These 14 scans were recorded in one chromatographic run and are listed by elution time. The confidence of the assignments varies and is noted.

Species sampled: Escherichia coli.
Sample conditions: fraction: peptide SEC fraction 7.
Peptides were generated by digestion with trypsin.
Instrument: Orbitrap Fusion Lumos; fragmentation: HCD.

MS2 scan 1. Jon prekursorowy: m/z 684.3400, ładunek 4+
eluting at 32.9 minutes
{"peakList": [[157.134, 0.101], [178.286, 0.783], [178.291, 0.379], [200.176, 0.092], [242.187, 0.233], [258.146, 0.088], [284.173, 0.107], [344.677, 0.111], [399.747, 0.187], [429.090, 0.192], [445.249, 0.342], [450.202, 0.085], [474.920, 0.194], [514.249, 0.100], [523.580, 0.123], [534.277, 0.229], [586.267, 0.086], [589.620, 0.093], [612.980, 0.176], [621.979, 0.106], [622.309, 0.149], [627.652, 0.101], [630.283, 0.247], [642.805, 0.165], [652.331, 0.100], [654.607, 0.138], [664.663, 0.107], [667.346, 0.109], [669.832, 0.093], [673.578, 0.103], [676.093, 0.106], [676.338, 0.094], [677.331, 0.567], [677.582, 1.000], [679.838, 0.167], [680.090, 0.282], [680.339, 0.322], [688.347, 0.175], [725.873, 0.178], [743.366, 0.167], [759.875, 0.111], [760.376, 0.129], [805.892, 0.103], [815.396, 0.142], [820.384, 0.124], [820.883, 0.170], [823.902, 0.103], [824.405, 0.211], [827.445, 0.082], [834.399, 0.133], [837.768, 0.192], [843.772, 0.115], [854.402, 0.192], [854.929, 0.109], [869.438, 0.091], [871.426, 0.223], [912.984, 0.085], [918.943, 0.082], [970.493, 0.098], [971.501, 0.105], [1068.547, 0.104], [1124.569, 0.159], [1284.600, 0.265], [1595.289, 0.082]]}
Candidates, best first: {"M(+15.99)E(-18.01)AAGKPTDKPNLVC(+57.02)GPVQIC(+57.02)WHK": "40%", "M(+15.99)EAAGKPT(-18.01)DKPNLVC(+57.02)GPVQIC(+57.02)WHK": "25%", "M(+15.99)EAAGKPTD(-18.01)KPNLVC(+57.02)GPVQIC(+57.02)WHK": "20%"}
Same sequence; the site is what is uncertain.
Matched peaks (best match): {"284.17": "y2", "630.28": "y4", "743.37": "y5", "871.43": "y6", "970.49": "y7", "534.28": "y8^2", "1124.57": "y9", "1284.60": "y10", "642.81": "y10^2", "586.27": "b6", "450.20": "b9^2", "514.25": "b10^2", "676.34": "b13^2", "725.87": "b14^2", "805.89": "b15^2", "834.40": "b16^2", "621.98": "b18^3", "664.66": "b19^3", "854.40": "y6-17", "679.84": "precursor-18^4", "622.31": "b18^3 13C", "680.09": "precursor-18^4 13C", "680.34": "precursor-18^4 13C2", "971.50": "y7 13C"}

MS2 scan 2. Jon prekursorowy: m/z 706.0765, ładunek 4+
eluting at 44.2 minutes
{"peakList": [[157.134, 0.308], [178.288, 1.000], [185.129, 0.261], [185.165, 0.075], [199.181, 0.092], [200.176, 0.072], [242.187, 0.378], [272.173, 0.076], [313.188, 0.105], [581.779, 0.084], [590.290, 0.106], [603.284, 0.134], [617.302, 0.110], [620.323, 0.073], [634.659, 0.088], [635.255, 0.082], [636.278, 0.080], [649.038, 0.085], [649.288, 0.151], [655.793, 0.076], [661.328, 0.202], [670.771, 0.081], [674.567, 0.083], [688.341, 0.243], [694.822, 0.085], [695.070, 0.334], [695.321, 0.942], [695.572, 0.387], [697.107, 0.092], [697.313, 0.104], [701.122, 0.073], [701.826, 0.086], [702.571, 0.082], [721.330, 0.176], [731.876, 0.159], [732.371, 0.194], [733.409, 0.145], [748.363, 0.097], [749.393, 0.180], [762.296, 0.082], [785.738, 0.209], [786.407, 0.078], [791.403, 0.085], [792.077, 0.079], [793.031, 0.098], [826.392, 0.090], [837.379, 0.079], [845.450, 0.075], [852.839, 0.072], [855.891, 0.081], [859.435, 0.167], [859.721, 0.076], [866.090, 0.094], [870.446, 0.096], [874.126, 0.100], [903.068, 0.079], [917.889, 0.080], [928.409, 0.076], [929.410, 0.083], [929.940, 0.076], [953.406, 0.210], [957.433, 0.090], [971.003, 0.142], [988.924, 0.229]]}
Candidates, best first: {"LAQMQQLSHQDDDSAAAAALAAQTGER with an aluminium ion in place of three protons (+23.958 Da) (unlocalised)": "40%"}
Matched peaks: {"590.29": "y5", "661.33": "y6", "732.37": "y7", "845.45": "y8", "185.13": "b2", "313.19": "b3", "917.89": "b17^2", "953.41": "b18^2", "988.92": "b19^2", "157.13": "a2", "701.83": "precursor-17^4"}

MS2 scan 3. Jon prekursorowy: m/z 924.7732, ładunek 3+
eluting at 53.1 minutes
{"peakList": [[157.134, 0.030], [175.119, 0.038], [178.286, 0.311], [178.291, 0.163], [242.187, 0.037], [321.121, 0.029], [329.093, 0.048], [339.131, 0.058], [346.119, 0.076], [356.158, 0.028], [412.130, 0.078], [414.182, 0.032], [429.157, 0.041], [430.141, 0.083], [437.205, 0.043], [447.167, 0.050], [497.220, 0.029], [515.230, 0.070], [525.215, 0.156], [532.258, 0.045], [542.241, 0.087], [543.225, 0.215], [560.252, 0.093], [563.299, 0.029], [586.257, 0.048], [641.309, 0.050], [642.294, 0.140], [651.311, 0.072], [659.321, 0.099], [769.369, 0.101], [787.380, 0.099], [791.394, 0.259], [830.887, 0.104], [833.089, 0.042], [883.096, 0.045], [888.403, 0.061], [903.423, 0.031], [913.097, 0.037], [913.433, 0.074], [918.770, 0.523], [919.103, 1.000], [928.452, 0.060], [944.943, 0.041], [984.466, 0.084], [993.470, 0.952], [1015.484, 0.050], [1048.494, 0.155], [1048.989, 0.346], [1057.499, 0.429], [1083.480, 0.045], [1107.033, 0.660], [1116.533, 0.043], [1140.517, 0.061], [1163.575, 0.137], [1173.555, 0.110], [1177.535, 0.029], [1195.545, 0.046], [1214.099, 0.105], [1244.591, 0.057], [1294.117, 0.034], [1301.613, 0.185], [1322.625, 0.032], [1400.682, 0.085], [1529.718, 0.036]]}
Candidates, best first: {"QGC(+57.02)TIVQPLDMEVGAGTSHPMTC(+71.04)LR": "70%"}
Matched peaks: {"175.12": "y1", "563.30": "y4", "791.39": "y6", "928.45": "y7", "1015.48": "y8", "1116.53": "y9", "1173.56": "y10", "1244.59": "y11", "1301.61": "y12", "651.31": "y12^2", "1400.68": "y13", "1529.72": "y14", "830.89": "y15^2", "888.40": "y16^2", "944.94": "y17^2", "993.47": "y18^2", "1057.50": "y19^2", "1107.03": "y20^2", "1163.58": "y21^2", "1214.10": "y22^2", "1294.12": "y23^2", "1322.63": "y24^2", "346.12": "b3", "447.17": "b4", "560.25": "b5", "659.32": "b6", "787.38": "b7", "984.47": "y18-18^2", "1048.49": "y19-18^2", "1048.99": "y19-17^2", "329.09": "b3-17", "429.16": "b4-18", "430.14": "b4-17", "542.24": "b5-18", "543.23": "b5-17", "641.31": "b6-18", "642.29": "b6-17", "769.37": "b7-18", "532.26": "a5", "918.77": "precursor-18^3", "919.10": "precursor-17^3", "586.26": "int PLDME"}

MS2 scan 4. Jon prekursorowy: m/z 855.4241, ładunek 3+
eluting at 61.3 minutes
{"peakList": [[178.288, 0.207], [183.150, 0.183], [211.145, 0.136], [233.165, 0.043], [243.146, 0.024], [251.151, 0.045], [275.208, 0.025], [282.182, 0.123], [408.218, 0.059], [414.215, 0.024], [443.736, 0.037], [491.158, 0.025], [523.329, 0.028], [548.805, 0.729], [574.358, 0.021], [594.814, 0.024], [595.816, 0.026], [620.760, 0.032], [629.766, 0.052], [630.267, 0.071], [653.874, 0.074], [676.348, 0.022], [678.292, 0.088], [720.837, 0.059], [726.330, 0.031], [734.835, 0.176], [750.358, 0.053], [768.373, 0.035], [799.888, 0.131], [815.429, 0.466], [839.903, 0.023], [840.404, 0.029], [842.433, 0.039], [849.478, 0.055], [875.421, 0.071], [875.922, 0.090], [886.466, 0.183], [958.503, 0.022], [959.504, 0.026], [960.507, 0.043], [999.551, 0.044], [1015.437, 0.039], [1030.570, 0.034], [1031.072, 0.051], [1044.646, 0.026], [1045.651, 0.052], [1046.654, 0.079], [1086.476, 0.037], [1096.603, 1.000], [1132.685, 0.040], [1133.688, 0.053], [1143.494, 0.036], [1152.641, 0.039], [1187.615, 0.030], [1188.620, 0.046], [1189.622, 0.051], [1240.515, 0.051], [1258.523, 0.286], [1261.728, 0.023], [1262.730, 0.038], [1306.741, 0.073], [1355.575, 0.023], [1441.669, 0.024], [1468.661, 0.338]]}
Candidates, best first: {"IHLDASMSC(+57.02)AGDPIPLAPETVAE(+14.02)R": "20%", "IHLDASMSC(+57.02)AGDPIPLAPE(+14.02)TVAER": "20%"}
Same sequence; the site is what is uncertain.
Matched peaks (best match): {"815.43": "y7", "408.22": "y7^2", "886.47": "y8", "443.74": "y8^2", "999.55": "y9", "1096.60": "y10", "548.81": "y10^2", "1306.74": "y12", "653.87": "y12^2", "251.15": "b2", "768.37": "b7", "1015.44": "b9", "1086.48": "b10", "1143.49": "b11", "1258.52": "b12", "629.77": "b12^2", "1355.58": "b13", "678.29": "b13^2", "1468.66": "b14", "734.84": "b14^2", "839.90": "b16^2", "875.42": "b17^2", "750.36": "b7-18", "1240.52": "b12-18", "620.76": "b12-18^2", "183.15": "int PI-28", "211.15": "int PI", "282.18": "int PLA", "630.27": "b12^2 13C", "840.40": "b16^2 13C", "875.92": "b17^2 13C"}

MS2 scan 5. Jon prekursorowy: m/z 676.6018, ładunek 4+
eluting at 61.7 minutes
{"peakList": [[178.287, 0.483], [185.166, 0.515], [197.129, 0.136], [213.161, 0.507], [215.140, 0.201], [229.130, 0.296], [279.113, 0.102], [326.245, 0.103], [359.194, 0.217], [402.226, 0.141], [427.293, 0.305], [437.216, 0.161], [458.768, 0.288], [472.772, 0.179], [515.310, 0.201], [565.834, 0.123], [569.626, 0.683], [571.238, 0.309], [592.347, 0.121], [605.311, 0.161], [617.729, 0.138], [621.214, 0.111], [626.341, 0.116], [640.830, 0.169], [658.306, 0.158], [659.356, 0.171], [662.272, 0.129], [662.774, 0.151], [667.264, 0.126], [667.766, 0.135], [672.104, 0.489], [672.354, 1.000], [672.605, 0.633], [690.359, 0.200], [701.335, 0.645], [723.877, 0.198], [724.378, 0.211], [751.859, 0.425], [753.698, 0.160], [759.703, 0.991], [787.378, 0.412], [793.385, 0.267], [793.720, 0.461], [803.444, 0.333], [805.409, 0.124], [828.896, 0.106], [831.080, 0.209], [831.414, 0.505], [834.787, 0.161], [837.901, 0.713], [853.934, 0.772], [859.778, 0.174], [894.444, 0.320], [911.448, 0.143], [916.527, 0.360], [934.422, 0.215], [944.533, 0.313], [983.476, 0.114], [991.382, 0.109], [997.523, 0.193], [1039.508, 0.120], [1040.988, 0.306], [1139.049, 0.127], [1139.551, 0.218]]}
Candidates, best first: {"AEHVPGVLLLTATPEQLGMESHFAR": "90%"}
Modifications: none; Theoretical neutral mass: 2702.3850 Da; Protein's organism: Escherichia coli; Peptide ends: one end was not made by the enzyme; Order taken from the database: A1-V4, P5-V7, P14-L17, G18-R25
Matched peaks: {"934.42": "y8", "701.34": "y12^2", "751.86": "y13^2", "787.38": "y14^2", "837.90": "y15^2", "894.44": "y16^2", "437.22": "b4", "690.36": "b7", "803.44": "b8", "402.23": "b8^2", "916.53": "b9", "458.77": "b9^2", "515.31": "b10^2", "565.83": "b11^2", "229.13": "y2-17", "828.90": "y15-18^2", "592.35": "b12-18^2", "672.10": "precursor-18^4", "672.35": "precursor-17^4", "326.25": "int VLL", "672.61": "precursor-17^4 13C"}

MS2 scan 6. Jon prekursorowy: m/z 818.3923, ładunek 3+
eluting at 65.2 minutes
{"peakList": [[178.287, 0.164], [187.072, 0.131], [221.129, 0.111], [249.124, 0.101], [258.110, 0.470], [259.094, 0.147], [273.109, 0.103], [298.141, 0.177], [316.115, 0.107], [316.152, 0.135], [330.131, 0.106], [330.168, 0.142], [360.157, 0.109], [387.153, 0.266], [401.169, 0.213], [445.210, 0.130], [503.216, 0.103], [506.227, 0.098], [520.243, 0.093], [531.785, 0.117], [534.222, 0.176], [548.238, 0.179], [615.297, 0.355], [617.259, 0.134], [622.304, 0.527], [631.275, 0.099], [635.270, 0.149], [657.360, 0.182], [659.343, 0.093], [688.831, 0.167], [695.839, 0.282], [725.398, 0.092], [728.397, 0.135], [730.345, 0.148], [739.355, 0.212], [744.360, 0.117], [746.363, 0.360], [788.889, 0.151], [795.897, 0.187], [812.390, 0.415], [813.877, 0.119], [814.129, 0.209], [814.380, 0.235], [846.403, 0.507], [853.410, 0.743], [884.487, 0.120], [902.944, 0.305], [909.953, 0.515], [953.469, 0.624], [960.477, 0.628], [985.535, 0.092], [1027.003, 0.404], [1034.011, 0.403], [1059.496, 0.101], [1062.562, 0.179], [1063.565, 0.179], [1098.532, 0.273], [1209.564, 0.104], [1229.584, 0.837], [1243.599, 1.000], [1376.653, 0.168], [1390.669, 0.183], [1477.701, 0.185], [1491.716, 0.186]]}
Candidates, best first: none found

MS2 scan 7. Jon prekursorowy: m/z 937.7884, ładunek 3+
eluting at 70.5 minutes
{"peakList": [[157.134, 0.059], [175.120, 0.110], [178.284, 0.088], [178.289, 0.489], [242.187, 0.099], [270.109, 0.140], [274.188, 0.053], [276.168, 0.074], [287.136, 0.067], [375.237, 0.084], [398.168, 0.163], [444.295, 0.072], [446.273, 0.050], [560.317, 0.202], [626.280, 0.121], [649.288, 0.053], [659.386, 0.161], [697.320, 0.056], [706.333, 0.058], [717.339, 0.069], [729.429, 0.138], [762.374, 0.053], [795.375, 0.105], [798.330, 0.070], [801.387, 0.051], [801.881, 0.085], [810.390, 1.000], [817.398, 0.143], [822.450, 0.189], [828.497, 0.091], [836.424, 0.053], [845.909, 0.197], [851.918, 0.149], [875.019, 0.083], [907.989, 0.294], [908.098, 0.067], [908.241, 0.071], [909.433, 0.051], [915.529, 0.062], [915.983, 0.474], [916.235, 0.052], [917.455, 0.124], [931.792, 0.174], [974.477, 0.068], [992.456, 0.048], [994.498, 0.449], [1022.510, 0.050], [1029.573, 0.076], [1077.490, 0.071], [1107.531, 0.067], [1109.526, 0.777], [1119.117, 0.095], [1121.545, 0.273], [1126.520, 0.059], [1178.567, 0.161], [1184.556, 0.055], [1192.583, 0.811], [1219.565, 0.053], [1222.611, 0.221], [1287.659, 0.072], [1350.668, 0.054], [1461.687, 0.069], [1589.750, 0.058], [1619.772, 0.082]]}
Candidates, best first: no confident match

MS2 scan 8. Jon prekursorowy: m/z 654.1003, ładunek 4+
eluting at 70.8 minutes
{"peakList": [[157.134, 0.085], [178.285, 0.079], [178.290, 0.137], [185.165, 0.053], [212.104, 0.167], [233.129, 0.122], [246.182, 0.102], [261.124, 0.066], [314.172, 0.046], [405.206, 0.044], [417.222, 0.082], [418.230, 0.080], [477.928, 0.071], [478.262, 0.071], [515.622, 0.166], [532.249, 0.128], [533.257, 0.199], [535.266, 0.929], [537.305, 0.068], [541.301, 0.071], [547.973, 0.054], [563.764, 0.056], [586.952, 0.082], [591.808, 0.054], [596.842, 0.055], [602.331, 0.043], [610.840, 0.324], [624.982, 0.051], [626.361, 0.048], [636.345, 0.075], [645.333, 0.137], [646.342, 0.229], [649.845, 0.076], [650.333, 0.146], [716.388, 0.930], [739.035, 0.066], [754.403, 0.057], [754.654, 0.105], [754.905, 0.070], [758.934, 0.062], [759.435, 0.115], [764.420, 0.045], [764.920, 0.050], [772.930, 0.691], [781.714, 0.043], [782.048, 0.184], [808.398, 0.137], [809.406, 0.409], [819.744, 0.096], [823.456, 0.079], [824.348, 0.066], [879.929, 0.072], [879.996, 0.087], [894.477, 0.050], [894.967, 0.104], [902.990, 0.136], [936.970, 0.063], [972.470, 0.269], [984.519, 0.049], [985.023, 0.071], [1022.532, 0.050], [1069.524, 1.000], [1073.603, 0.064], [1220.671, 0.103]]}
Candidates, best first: {"NKKFE(+14.02)LGLEFPNLPYYIDGDVK": "15%", "NKKFELGLE(+14.02)FPNLPYYIDGDVK": "15%"}
Same sequence; the site is what is uncertain.
Matched peaks (best match): {"246.18": "y2", "418.23": "y4", "533.26": "y5", "646.34": "y6", "809.41": "y7", "405.21": "y7^2", "972.47": "y8", "1069.52": "y9", "535.27": "y9^2", "591.81": "y10^2", "1073.60": "b9", "537.31": "b9^2", "1220.67": "b10", "610.84": "b10^2", "716.39": "b12^2", "477.93": "b12^3", "772.93": "b13^2", "515.62": "b13^3", "547.97": "b14^3", "902.99": "b15^2", "602.33": "b15^3", "984.52": "b16^2", "764.42": "b13-17^2", "894.48": "b15-17^2", "649.85": "precursor-17^4", "212.10": "int PN", "233.13": "int PY-28", "261.12": "int PY", "314.17": "int E(+14.02)LG", "478.26": "b12^3 13C", "764.92": "b13-17^2 13C", "985.02": "b16^2 13C"}

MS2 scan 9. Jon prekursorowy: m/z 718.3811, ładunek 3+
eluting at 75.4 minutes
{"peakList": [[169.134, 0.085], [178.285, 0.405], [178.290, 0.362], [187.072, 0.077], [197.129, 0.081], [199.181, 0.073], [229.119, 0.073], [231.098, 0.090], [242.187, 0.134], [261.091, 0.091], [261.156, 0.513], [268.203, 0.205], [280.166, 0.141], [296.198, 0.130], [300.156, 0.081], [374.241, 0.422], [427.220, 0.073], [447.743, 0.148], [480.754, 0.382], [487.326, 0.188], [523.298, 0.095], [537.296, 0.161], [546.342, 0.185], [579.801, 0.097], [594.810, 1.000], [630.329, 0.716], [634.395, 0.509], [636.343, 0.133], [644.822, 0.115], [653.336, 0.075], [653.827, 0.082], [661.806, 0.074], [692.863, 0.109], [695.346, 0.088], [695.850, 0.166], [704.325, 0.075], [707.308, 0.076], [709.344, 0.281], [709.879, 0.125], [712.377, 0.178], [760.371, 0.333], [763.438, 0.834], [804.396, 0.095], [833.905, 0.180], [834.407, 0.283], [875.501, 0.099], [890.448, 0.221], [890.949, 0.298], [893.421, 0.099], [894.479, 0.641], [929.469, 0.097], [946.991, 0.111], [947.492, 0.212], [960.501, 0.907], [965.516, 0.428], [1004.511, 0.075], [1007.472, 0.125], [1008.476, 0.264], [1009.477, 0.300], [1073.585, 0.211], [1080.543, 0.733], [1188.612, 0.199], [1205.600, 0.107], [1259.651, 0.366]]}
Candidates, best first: no reliable match

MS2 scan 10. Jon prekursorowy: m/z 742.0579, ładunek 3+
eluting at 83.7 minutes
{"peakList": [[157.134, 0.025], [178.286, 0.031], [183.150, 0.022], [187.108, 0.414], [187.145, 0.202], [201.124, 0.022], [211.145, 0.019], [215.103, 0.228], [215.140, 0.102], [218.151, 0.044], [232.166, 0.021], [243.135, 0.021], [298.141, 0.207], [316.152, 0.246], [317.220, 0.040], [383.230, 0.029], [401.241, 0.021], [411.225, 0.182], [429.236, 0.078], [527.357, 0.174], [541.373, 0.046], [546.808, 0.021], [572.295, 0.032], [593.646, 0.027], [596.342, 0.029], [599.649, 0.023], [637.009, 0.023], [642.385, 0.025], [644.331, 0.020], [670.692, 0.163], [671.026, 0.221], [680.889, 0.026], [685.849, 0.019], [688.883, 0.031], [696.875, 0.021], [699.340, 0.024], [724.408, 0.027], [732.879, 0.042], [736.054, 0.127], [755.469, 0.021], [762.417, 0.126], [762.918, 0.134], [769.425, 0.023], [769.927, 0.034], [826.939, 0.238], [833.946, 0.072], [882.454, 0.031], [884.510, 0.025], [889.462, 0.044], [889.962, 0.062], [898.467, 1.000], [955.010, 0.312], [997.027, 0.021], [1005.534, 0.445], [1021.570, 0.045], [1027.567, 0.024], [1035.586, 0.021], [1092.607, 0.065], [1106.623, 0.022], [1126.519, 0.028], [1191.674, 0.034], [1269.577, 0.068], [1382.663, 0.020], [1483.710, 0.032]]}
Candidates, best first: {"DVTIE(+14.02)EFNAVAHELDPIVAK": "80%", "DVTIEE(+14.02)FNAVAHELDPIVAK": "10%"}
Same sequence; the site is what is uncertain.
Protein's organism: Escherichia coli
Matched peaks (best match): {"218.15": "y2", "317.22": "y3", "527.36": "y5", "642.39": "y6", "755.47": "y7", "884.51": "y8", "1021.57": "y9", "1092.61": "y10", "546.81": "y10^2", "1191.67": "y11", "596.34": "y11^2", "688.88": "y13^2", "762.42": "y14^2", "826.94": "y15^2", "898.47": "y16^2", "955.01": "y17^2", "637.01": "y17^3", "1005.53": "y18^2", "670.69": "y18^3", "215.10": "b2", "316.15": "b3", "429.24": "b4", "572.30": "b5", "201.12": "y2-17", "889.46": "y16-18^2", "889.96": "y16-17^2", "997.03": "y18-17^2", "298.14": "b3-18", "411.23": "b4-18", "187.11": "a2", "401.24": "a4", "736.05": "precursor-18^3", "183.15": "int PI-28", "187.15": "int TI-28", "211.15": "int PI", "215.14": "int TI", "243.14": "int EL", "671.03": "y18^3 13C", "762.92": "y14^2 13C"}

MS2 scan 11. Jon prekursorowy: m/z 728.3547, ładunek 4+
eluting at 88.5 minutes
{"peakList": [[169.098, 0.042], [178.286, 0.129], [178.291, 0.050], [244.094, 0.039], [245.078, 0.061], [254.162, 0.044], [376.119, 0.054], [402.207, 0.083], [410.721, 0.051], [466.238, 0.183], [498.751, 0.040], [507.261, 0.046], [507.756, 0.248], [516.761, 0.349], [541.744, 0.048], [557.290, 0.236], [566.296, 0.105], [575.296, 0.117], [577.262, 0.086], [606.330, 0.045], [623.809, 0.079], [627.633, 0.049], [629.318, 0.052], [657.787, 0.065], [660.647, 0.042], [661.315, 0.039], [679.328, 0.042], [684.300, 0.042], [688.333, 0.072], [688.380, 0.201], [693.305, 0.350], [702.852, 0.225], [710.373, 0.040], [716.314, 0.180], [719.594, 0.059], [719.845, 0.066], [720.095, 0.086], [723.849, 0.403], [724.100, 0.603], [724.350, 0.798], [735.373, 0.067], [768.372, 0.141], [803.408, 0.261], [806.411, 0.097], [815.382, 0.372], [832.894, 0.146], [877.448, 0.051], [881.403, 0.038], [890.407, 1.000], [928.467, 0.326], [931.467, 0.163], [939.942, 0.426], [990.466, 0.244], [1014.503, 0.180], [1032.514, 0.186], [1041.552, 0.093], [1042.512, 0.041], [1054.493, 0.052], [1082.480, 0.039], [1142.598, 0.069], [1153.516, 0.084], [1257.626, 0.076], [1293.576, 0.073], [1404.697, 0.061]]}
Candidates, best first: {"RPFSSLDQTVDEMFDTLLVN(-17.03)GSYHR": "65%"}
Matched peaks: {"716.31": "y6", "815.38": "y7", "928.47": "y8", "1041.55": "y9", "1142.60": "y10", "1257.63": "y11", "629.32": "y11^2", "1404.70": "y12", "702.85": "y12^2", "768.37": "y13^2", "832.89": "y14^2", "890.41": "y15^2", "939.94": "y16^2", "990.47": "y17^2", "660.65": "y17^3", "1054.49": "y18^2", "254.16": "b2", "575.30": "b5", "688.38": "b6", "803.41": "b7", "402.21": "b7^2", "931.47": "b8", "466.24": "b8^2", "1032.51": "b9", "516.76": "b9^2", "566.30": "b10^2", "623.81": "b11^2", "688.33": "b12^2", "881.40": "y15-18^2", "557.29": "b5-18", "1014.50": "b9-18", "507.76": "b9-18^2", "679.33": "b12-18^2", "723.85": "precursor-18^4", "724.10": "precursor-17^4", "244.09": "int DQ", "245.08": "int DE", "376.12": "int DEM", "724.35": "precursor-17^4 13C"}

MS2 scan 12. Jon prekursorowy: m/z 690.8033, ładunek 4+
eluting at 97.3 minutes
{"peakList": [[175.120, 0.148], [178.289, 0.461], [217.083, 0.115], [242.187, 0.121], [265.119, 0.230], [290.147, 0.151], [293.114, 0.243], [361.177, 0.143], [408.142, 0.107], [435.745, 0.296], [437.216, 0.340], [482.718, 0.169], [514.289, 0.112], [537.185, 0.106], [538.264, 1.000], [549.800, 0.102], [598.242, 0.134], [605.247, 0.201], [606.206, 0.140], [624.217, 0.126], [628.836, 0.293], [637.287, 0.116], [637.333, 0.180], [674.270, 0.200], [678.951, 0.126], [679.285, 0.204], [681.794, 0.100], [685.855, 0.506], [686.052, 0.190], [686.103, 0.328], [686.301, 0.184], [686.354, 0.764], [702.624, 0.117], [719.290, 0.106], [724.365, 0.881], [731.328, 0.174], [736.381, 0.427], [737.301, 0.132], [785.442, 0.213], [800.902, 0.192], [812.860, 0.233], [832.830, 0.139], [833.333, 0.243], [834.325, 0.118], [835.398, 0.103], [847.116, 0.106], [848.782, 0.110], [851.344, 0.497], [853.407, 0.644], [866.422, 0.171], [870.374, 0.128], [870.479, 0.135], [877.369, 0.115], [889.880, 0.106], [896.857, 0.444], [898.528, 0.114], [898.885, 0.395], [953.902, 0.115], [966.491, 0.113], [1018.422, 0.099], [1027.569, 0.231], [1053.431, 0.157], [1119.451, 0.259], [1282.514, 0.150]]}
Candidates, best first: {"YEDESLNLGDYVEDQIESVTFDR and an aluminium ion in place of three protons (+23.958 Da), position not fixed by the fragments": "90%"}
Protein's organism: Escherichia coli
Matched peaks: {"175.12": "y1", "290.15": "y2", "437.22": "y3", "538.26": "y4", "637.33": "y5", "724.37": "y6", "853.41": "y7", "966.49": "y8", "681.79": "y11^2", "731.33": "y12^2", "812.86": "y13^2", "870.37": "y14^2", "898.89": "y15^2", "293.11": "b2", "408.14": "b3", "537.19": "b4", "624.22": "b5", "737.30": "b6", "851.34": "b7", "835.40": "y7-18", "889.88": "y15-18^2", "606.21": "b5-18", "719.29": "b6-18", "833.33": "b7-18", "834.33": "b7-17", "1119.45": "b10-17", "1282.51": "b11-17", "265.12": "a2", "686.30": "precursor-18^4", "217.08": "int ES"}

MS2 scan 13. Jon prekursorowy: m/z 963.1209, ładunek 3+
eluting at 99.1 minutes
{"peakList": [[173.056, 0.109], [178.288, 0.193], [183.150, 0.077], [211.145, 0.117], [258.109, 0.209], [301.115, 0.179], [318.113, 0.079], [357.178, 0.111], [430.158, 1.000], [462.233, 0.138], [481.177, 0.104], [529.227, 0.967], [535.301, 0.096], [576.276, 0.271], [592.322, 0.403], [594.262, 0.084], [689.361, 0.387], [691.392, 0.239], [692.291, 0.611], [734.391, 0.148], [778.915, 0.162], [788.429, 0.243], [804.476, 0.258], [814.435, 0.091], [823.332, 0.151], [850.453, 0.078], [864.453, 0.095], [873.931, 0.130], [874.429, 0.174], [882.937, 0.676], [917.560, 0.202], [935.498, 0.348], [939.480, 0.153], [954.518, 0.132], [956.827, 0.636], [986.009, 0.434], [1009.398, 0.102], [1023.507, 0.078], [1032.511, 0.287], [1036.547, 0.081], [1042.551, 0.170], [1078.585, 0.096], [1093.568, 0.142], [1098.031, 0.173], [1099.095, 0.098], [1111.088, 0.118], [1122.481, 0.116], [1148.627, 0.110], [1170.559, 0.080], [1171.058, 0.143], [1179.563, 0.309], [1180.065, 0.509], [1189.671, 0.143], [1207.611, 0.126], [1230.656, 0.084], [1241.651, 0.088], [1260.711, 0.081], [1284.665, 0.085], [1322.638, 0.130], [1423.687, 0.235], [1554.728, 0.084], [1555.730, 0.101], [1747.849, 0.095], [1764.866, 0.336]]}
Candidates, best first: {"EQE(+14.02)VYM(+15.99)GE(+14.02)IPLMTDNGTFVINGTER": "65%", "E(+14.02)QE(+14.02)VYM(+15.99)GEIPLMTDNGTFVINGTER": "15%"}
Same sequence; the site is what is uncertain.
Matched peaks (best match): {"462.23": "y4", "576.28": "y5", "689.36": "y6", "788.43": "y7", "935.50": "y8", "1036.55": "y9", "1093.57": "y10", "1207.61": "y11", "1322.64": "y12", "1423.69": "y13", "1554.73": "y14", "1764.87": "y16", "882.94": "y16^2", "939.48": "y17^2", "258.11": "b2", "1747.85": "y16-17", "873.93": "y16-18^2", "874.43": "y16-17^2", "1555.73": "y14 13C"}

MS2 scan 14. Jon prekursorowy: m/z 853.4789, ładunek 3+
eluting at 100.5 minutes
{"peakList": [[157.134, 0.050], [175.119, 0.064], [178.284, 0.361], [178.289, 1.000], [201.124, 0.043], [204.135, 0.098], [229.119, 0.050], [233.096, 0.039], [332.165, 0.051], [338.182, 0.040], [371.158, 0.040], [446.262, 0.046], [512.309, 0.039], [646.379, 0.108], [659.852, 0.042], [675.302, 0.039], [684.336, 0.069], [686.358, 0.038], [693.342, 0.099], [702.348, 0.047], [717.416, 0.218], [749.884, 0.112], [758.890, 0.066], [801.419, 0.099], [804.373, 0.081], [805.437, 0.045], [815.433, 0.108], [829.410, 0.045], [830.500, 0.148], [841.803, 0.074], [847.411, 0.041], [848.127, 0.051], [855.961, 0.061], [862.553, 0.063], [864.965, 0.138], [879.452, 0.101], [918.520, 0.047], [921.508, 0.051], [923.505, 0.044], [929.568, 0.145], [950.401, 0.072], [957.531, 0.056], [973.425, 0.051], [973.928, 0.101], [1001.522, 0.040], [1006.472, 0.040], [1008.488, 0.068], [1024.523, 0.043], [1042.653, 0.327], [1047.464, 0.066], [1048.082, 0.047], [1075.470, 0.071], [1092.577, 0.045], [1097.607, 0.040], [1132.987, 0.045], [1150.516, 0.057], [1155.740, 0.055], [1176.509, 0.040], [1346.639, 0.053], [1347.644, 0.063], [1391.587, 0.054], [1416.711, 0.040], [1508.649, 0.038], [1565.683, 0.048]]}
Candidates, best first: {"TMVDDLKNQLGSTIIVLATVVE(+14.02)GK": "40%"}
Matched peaks: {"204.14": "y2", "446.26": "y4", "646.38": "y6", "717.42": "y7", "830.50": "y8", "929.57": "y9", "1042.65": "y10", "1155.74": "y11", "233.10": "b2", "332.17": "b3", "675.30": "b6", "702.35": "b13^2", "758.89": "b14^2", "815.43": "b15^2", "864.97": "b16^2", "921.51": "b17^2", "693.34": "b13-18^2", "749.88": "b14-18^2", "855.96": "b16-18^2", "1048.08": "b20-18^2", "1097.61": "b21-18^2"}